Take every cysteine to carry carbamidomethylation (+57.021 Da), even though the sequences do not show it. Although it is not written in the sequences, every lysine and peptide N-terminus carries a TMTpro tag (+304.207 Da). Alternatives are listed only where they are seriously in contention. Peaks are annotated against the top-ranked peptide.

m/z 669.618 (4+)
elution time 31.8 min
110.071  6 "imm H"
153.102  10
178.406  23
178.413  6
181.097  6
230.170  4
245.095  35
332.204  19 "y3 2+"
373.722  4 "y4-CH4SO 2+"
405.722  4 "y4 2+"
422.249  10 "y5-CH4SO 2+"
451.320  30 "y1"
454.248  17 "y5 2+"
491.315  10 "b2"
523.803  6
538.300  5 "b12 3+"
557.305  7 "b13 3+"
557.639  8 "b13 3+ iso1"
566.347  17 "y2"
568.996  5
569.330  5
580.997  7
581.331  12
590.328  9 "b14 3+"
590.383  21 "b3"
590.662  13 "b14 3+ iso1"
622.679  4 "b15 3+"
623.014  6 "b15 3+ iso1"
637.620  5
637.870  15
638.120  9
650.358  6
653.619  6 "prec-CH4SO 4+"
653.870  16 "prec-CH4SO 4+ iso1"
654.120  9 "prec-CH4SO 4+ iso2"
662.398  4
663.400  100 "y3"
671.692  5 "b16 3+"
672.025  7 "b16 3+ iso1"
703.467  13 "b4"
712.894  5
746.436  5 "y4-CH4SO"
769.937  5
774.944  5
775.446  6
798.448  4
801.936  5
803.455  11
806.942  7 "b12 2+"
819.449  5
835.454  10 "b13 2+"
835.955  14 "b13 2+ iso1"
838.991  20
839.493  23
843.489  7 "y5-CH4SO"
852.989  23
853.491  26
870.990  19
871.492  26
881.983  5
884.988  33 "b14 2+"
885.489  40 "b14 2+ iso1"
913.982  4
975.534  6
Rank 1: SVVLM[Oxidation]SHLGRPDGVPM[Oxidation]PDK
Match probability: 0.99
PTMs: oxidation on M5 and oxidation on M16
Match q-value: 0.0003
From protein: Phosphoglycerate kinase 1 (PGK1, P00558)
Organism: Homo sapiens
Neutral mass: 2674.443 Da
Residues the ladder does not order: S1-V2, M5-D12

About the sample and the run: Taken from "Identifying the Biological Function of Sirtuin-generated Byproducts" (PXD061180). The sample material stems from Homo sapiens. Sample details: strain: HCT116; material: cell lysate; extract: soluble fraction after 48-58 °C heat gradient; multiplexed treatments: water control, O-acetyl-ADP-ribose, ADP-ribose, nicotinamide, NAD, AMP (1 mM each). Proteolysis was carried out with trypsin. The instrument was Orbitrap Fusion Lumos, and the fragmentation method was HCD.